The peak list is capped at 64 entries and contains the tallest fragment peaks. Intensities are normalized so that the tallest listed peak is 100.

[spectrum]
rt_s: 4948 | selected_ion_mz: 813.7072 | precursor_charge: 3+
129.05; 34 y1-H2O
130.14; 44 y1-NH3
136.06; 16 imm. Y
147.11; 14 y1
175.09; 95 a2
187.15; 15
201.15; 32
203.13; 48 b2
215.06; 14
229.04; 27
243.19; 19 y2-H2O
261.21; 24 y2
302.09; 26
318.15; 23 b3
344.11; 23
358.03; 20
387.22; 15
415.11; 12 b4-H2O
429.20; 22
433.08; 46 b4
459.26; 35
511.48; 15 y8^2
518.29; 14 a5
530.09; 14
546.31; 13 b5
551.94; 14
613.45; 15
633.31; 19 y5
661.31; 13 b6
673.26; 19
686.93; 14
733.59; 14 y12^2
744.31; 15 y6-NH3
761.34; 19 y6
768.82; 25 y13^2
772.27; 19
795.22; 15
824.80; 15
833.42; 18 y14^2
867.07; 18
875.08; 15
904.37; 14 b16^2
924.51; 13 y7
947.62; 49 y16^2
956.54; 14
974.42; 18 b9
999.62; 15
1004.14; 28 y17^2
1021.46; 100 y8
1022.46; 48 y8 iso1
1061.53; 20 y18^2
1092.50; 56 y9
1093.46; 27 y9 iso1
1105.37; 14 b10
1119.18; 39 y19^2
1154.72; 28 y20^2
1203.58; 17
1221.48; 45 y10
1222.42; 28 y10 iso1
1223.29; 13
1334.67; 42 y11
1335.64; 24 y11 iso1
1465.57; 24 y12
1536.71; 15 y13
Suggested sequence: MADDIDIEAMLEAPYQKDENK (99%)
Modified residues: none | Explained intensity: 73% | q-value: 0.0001 | Measured neutral mass: 2438.100 Da | Order taken from the database: K17-E19

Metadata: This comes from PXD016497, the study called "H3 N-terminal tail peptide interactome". Species of origin: Xenopus laevis. Recorded for this sample: material: egg extract; extract: biotinylated H3.3 N-terminal tail peptide pull-down, streptavidin beads. Proteins were subjected to digestion with trypsin. The spectra come from Orbitrap Fusion, and fragmentation was by HCD. Fragment m/z values are accurate only to about 0.5.